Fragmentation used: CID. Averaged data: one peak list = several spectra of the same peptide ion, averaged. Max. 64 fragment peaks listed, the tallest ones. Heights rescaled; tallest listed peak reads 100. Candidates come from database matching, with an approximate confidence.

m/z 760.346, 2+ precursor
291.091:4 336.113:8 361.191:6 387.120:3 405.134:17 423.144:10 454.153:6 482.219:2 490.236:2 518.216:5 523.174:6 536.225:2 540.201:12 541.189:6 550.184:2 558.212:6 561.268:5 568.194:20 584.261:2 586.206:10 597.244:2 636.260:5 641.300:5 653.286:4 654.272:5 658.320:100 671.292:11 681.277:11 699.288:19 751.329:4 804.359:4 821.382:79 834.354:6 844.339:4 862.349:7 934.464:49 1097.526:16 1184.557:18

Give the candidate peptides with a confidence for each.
{"DGYSYLYPAEWR": 0.99}

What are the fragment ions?
- y2, 361.19
- y3, 490.24
- y4, 561.27
- y5, 658.32
- y6, 821.38
- y7, 934.46
- y8, 1097.53
- y9, 1184.56
- b3, 336.11
- b4, 423.14
- b5, 586.21
- b6, 699.29
- b7, 862.35
- y5-NH3, 641.30
- y6-NH3, 804.36
- b4-H2O, 405.13
- b5-H2O, 568.19
- b6-H2O, 681.28
- b7-H2O, 844.34
- a5, 558.21
- a6, 671.29
- a7, 834.35
- prec-H2O++, 751.33